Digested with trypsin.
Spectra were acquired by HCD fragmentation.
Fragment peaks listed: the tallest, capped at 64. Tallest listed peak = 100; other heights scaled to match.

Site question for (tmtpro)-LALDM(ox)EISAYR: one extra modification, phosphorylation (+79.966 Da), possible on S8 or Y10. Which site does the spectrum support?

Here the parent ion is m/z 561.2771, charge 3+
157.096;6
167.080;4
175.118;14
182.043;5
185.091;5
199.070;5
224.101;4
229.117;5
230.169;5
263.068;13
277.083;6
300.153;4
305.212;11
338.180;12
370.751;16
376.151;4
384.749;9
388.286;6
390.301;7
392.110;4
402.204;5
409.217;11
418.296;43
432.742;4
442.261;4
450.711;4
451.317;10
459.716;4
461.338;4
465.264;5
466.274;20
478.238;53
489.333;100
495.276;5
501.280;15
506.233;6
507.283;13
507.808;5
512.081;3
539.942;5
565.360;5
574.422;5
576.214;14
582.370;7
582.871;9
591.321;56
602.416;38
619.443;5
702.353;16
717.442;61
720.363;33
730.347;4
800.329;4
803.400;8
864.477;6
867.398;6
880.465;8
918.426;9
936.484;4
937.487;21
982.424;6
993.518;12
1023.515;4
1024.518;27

Site: S8. Peptide: (tmtpro)-LALDM(ox)EIS(ph)AYR. Localization to S8 is in line with y2 at 338.180 and y3 at 409.217; localization to Y10 is not.

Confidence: 99%
Matched peaks:
- 489.33: b2
- 717.44: b4
- 591.32: y5-H3PO4
- 478.24: y4-H3PO4
- 418.30: b1
- 602.42: b3
- 720.36: y6-H3PO4
- 175.12: y1
- 576.21: y4
- 263.07: int. DM(ox)
- 993.52: b6
- 338.18: y2
- 409.22: y3
- 305.21: cleaved tag
- 390.30: a1
- 864.48: b5
- 867.40: y7-H3PO4
- 982.42: y8-H3PO4
- 277.08: int. M(ox)E
- 229.12: int. LD
- 574.42: a3
- 539.94: precursor-CH4SO 3+
- 800.33: y6-H2O
- 461.34: a2
- 376.15: int. LDM(ox)
- 392.11: int. DM(ox)E
- 300.15: int. ALD